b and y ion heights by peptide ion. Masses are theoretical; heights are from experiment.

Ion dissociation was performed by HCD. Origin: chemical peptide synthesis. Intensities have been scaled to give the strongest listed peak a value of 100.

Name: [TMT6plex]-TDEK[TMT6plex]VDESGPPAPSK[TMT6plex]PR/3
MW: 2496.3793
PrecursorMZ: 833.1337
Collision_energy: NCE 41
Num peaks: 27
175.119 11 y1
272.172 12 y2
331.218 7 b1
407.261 9 y5 2+
446.245 31 b2
466.776 8 b4 2+
491.306 10 y7 2+
516.310 7 b5 2+
539.832 36 y8 2+
568.343 8 y9 2+
573.824 100 b6 2+
575.287 9 b3
611.859 11 y10 2+
638.345 20 b7 2+
676.380 9 y11 2+
681.861 32 b8 2+
710.372 42 b9 2+
758.898 36 b10 2+
813.514 49 y5
981.604 58 y7
1026.578 11 y15 2+
1078.657 23 y8
1084.092 8 y16 2+
1135.678 13 y9
1146.641 13 b6
1222.711 20 y10
1351.753 34 y11

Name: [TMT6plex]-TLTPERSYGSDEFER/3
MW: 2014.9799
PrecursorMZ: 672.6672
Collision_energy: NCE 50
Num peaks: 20
175.119 100 y1
226.119 19 y3 2+
304.162 9 y2
331.218 73 b1
444.302 62 b2
451.230 20 y3
464.277 2 b6 2+
507.793 1 b7 2+
545.350 59 b3
580.273 33 y4
617.835 3 b9 2+
661.351 2 b10 2+
695.299 4 y5
718.865 8 b11 2+
771.445 7 b5
782.332 4 y6
839.353 14 y7
921.441 2 b14 2+
1002.416 7 y8
1089.448 11 y9

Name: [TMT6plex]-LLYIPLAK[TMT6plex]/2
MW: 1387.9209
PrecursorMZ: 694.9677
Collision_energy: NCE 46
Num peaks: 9
343.254 100 b1
376.276 26 y1
447.313 25 y2
456.338 81 b2
560.397 7 y3
619.402 37 b3
657.450 34 y4
732.486 6 b4
770.534 3 y5

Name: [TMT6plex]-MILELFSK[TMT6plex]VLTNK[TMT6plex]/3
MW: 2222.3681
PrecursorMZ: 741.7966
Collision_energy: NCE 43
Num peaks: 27
361.211 100 b1
376.276 25 y1
474.295 63 b2
490.319 25 y2
580.892 4 y6 2+
587.379 41 b3
591.366 41 y3
624.408 8 y7 2+
697.942 9 y8 2+
704.450 43 y4
710.936 23 b8 2+
716.421 76 b4
754.484 8 y9 2+
760.470 15 b9 2+
803.519 27 y5
817.012 6 b10 2+
819.006 5 y10 2+
829.505 36 b5
867.536 2 b11 2+
875.548 8 y11 2+
932.090 4 y12 2+
976.574 20 b6
1063.606 13 b7
1247.809 8 y7
1394.877 6 y8
1420.864 2 b8
1507.961 2 y9

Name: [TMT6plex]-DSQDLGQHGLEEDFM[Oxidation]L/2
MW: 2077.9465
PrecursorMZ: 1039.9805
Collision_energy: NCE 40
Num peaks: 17
279.137 6 y2
345.197 23 b1
432.229 9 b2
555.773 20 b8 2+
560.288 14 b3
584.283 43 b9 2+
640.825 7 b10 2+
675.315 100 b4
705.347 8 b11 2+
769.868 2 b12 2+
788.399 22 b5
827.381 11 b13 2+
845.420 34 b6
900.916 1 b14 2+
973.479 54 b7
1110.538 3 b8
1167.559 2 b9

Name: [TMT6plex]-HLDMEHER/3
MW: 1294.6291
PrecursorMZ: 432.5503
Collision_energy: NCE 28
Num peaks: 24
175.119 16 y1
184.118 8 b1 2+
221.114 17 y3 2+
240.660 4 b2 2+
285.635 4 y4 2+
298.174 100 b3 2+
304.162 14 y2
351.155 23 y5 2+
363.694 9 b4 2+
367.229 63 b1
408.669 12 y6 2+
428.215 9 b5 2+
441.220 47 y3
465.211 5 y7 2+
480.313 11 b2
496.745 5 b6 2+
561.266 3 b7 2+
570.263 38 y4
595.340 45 b3
701.304 29 y5
726.381 7 b4
816.331 19 y6
855.423 7 b5
929.415 3 y7

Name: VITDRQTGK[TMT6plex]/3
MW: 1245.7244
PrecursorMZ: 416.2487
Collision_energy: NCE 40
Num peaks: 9
213.160 11 b2
376.276 38 y1
409.756 62 y5 2+
433.297 100 y2
467.269 12 y6 2+
517.793 90 y7 2+
534.345 96 y3
574.335 25 y8 2+
662.403 34 y4

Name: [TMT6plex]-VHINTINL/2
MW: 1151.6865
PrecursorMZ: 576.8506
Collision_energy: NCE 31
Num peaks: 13
132.102 3 y1
246.145 22 y2
329.239 7 b1
347.216 71 b4 2+
397.740 100 b5 2+
454.282 9 b6 2+
466.298 43 b2
511.303 26 b7 2+
579.382 33 b3
693.424 28 b4
794.472 34 b5
907.556 21 b6
1021.599 3 b7